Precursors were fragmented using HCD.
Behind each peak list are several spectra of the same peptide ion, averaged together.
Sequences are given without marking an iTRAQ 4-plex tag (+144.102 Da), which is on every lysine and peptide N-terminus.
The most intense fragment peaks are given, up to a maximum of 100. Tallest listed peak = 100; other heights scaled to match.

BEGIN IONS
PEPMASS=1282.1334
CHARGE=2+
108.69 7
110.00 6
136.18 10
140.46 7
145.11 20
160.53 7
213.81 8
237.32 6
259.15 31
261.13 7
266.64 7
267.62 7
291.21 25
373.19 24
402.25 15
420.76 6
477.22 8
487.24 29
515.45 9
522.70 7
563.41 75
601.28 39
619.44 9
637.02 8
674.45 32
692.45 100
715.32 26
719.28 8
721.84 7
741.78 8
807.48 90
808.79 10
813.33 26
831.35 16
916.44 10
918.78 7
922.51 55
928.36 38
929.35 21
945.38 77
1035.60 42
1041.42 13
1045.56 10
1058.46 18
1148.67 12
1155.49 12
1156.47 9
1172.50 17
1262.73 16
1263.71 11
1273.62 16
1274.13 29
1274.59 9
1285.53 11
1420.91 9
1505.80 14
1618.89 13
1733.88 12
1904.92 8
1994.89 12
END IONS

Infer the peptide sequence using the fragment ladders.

From precursor m/z 1282.1334 and charge 2+, the neutral mass comes to 2562.252 Da.

Stepping through the y ions from the C-terminus, beginning from water plus a proton (19.018):
y1 291.21: +272.19 = K(+144.10)
y2 563.41: +272.20 = K(+144.10)
y3 692.45: +129.04 = E
y4 807.48: +115.03 = D
y5 922.51: +115.03 = D
y6 1035.60: +113.09 = L/I
y7 1148.67: +113.07 = L/I
y8 1262.73: +114.06 = N
y10 1505.80: +243.07 = possibly D + Q, or E + N
y11 1618.89: +113.09 = L/I
Last y -> MH+ (whole peptide): 944.37 = a stretch of undetermined residues

b ions in order from the N-terminus, measured from a proton (1.007):
b1 259.15: +258.14 = N with the terminal +144.10
b2 373.19: +114.04 = N
b3 487.24: +114.05 = N
b4 601.28: +114.04 = N
b5 715.32: +114.04 = N
b7 945.38: +230.06 = perhaps D + D
b8 1058.46: +113.08 = L/I
b9 1172.50: +114.04 = N

From b 1172.50, y 1262.73 and the neutral mass: 129.04 = E

So far the sequence reads NNNNN[gap 230.06]LNENLLDDEKK, with masses in place of the unread parts. Any L could be I.

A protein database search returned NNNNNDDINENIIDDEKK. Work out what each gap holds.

- DD: calculated 230.054, observed 230.06
The peptide's calculated mass is 2562.252 Da.

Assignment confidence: very strong
Ion assignments:
145.11,tag ion
259.15,b1
291.21,y1
373.19,b2
402.25,int. EK
487.24,b3
563.41,y2
601.28,b4
674.45,y3-H2O
692.45,y3
715.32,b5
807.48,y4
813.33,b6-NH3
922.51,y5
928.36,b7-NH3
929.35,b7-NH3 M+1
945.38,b7
1035.60,y6
1041.42,b8-NH3
1058.46,b8
1148.67,y7
1155.49,b9-NH3
1172.50,b9
1262.73,y8
1273.62,p-NH3²⁺
1274.13,p-NH3²⁺ M+1
1505.80,y10
1618.89,y11